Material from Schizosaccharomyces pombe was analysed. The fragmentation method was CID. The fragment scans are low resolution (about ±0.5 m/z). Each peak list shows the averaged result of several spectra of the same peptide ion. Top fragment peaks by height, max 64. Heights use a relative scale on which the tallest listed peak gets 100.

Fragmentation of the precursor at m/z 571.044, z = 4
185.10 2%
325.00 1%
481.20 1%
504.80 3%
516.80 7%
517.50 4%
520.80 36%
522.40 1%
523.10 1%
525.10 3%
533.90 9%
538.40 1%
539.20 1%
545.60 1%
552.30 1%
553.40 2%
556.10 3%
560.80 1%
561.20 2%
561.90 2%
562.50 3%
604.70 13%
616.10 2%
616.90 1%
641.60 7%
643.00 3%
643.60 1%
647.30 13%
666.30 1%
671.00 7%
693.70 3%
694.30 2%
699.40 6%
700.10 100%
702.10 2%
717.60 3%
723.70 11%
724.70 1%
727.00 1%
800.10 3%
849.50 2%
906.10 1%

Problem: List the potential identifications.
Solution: LASAQLVSNLHDMRPLDMNR
Probability correct: 99%
Alternatives: none in contention

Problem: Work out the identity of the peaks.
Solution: y12(3+) (504.80) | y8(2+) (516.80) | y13(3+) (533.90) | y15(3+) (604.70) | y10(2+) (643.00) | y16(3+) (647.30) | y17(3+) (671.00) | y11(2+) (699.40) | y19(3+) (723.70) | y13(2+) (800.10)